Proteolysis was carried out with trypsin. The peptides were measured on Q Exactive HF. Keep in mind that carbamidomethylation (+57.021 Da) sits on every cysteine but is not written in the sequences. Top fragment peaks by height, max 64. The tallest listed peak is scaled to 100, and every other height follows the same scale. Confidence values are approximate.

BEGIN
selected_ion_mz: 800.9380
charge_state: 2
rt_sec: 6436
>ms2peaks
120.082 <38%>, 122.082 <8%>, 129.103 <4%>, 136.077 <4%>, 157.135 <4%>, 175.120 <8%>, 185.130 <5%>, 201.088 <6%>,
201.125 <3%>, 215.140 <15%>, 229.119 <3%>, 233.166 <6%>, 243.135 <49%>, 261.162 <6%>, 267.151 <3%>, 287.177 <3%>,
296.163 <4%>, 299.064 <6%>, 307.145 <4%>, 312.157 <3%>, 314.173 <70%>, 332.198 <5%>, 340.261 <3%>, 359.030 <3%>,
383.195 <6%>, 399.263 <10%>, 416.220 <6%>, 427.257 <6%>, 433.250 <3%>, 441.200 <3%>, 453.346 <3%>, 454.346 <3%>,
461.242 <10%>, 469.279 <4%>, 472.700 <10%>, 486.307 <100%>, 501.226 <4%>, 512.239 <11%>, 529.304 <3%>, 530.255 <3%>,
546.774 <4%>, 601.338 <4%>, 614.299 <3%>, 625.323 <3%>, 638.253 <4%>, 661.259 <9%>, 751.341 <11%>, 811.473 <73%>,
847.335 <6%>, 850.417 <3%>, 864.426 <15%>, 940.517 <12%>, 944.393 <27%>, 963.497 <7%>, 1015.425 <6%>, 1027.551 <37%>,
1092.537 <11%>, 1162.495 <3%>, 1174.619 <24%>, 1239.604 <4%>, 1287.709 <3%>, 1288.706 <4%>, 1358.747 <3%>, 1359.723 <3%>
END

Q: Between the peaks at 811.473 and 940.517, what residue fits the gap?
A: The difference is 129.044, which corresponds to glutamate (E), residue mass 129.043.

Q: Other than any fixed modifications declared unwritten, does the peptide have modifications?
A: The answer is no.

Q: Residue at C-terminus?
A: That is arginine (R).

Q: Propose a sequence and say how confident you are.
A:
1. IEALFSEPLDPLTR 99%

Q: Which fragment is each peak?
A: imm F = 120.082 | int. AL-CO = 157.135 | y1 = 175.120 | int. AL = 185.130 | int. EA = 201.088 | int. LD-CO = 201.125 | a2 = 215.140 | int. LD = 229.119 | int. LF-CO = 233.166 | b2 = 243.135 | int. LF = 261.162 | b3-H2O = 296.163 | b3 = 314.173 | int. ALF = 332.198 | a4 = 399.263 | b4 = 427.257 | int. EALF = 461.242 | y4-NH3 = 469.279 | y4 = 486.307 | y5 = 601.338 | y7 = 811.473 | y8 = 940.517 | y9 = 1027.551 | y10 = 1174.619 | y11 = 1287.709 | y11 isotope = 1288.706 | y12 = 1358.747

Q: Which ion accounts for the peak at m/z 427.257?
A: Peak at m/z 427.257, assigned b4: the first 4 residues (IEAL), charge 1+.

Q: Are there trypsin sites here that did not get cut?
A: No, none.